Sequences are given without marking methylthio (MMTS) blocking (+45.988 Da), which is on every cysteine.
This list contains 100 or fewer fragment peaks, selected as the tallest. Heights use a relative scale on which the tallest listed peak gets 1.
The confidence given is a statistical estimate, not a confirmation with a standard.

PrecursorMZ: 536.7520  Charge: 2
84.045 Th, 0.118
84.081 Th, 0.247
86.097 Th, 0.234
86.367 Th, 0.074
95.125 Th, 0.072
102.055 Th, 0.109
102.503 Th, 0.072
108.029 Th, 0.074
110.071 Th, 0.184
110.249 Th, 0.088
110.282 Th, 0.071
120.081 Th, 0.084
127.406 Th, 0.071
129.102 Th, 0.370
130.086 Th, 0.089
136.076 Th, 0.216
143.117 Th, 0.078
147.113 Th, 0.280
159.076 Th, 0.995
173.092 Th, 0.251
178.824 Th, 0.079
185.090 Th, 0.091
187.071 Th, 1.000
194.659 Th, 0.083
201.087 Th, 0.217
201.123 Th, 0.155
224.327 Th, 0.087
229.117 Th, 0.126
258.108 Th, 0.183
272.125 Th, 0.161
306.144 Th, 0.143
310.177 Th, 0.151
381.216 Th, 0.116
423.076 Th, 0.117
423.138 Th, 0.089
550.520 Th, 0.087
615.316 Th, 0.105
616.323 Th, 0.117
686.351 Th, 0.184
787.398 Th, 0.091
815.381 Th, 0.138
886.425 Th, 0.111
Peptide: DAAEAAYAYK 99%
Calculated mass: 1071.4873 Da
Precursor mass error: +2.0 ppm
Explained intensity: 70%
Bonds covered: 7 of 9
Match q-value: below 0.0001
Measured neutral mass: 1071.489 Da
Order not fixed by the main ion series: D1-A2, A6-Y7
Annotation:
mz,ion
84.045,imm(E-H2O)
84.081,imm(K-NH3)
102.055,imm(E)
129.102,y1-H2O
130.086,y1-NH3
136.076,imm(Y)
147.113,y1
159.076,a2
173.092,AE-CO internal
187.071,b2
201.087,AE internal
258.108,b3
272.125,AAE internal
306.144,AAY internal
310.177,y2
381.216,y3
615.316,y5
686.351,y6
815.381,y7
886.425,y8

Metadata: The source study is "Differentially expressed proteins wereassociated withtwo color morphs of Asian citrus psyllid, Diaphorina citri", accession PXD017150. The sample was sourced from Diaphorina citri. enzyme=trypsin. Which instrument? Q Exactive.